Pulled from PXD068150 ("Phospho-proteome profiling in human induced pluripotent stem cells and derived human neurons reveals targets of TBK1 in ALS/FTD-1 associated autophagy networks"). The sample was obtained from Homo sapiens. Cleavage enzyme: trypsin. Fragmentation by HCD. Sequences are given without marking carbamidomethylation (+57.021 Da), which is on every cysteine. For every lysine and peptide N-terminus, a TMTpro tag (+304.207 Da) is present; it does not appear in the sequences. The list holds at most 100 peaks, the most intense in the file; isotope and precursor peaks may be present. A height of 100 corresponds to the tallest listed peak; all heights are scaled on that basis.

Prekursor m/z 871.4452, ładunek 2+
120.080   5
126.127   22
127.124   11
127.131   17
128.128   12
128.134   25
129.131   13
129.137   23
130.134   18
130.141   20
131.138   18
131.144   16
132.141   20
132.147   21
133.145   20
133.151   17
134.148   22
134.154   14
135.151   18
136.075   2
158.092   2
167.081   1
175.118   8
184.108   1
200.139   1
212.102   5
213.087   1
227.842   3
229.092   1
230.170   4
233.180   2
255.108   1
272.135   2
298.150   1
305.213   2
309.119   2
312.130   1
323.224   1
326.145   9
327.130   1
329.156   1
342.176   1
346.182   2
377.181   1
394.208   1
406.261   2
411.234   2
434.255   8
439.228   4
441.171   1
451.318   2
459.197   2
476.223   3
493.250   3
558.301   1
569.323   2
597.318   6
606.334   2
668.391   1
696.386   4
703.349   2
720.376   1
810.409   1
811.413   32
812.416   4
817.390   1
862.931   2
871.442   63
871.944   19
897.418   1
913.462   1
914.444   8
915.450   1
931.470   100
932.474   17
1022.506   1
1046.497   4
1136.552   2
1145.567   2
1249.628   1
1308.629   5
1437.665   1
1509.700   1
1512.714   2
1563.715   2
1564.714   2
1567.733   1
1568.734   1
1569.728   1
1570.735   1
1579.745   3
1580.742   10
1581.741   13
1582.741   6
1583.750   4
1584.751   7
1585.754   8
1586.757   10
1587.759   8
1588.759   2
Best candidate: EYVDPNNIFGNR
Conf.: confident
PTMs: only the fixed ones
Theoretical neutral mass: 1740.8756 Da
From protein: Alkyldihydroxyacetonephosphate synthase, peroxisomal (AGPS, O00116)
Residues: 644-655
Organism: Homo sapiens
Neutral mass: 1740.876 Da
Residues the ladder does not order: P5-N6, G10-N11
Peaks accounted for: immonium F 120.080; tag reporter 126.127; tag reporter 127.124; tag reporter 127.131; tag reporter 128.128; tag reporter 128.134; tag reporter 129.131; tag reporter 129.137; tag reporter 130.134; tag reporter 130.141; tag reporter 131.138; tag reporter 131.144; tag reporter 132.141; tag reporter 132.147; tag reporter 133.145; tag reporter 133.151; tag reporter 134.148; tag reporter 134.154; tag reporter 135.151; immonium Y 136.075; y1-NH3 158.092; y1 175.118; PN-CO internal 184.108; PN internal 212.102; DP internal 213.087; NN internal 229.092; y2-NH3 272.135; tag ion 305.213; PNN internal 326.145; DPN internal 327.130; y3-NH3 329.156; NNI internal 342.176; y3 346.182; a1 406.261; b1 434.255; PNNI internal 439.228; DPNN internal 441.171; y4-NH3 476.223; y4 493.250; a2 569.323; b2 597.318; y5 606.334; a3 668.391; b3 696.386; y6-NH3 703.349; y6 720.376; b4 811.413; b4 isotope 812.416; y7-NH3 817.390; precursor-NH3^2+ 862.931; precursor^2+ 871.442; precursor^2+ isotope 871.944; y8-NH3 914.444; y8-NH3 isotope 915.450; y8 931.470; y8 isotope 932.474; b6 1022.506; y9 1046.497; b7 1136.552; y10 1145.567; b8 1249.628; y11 1308.629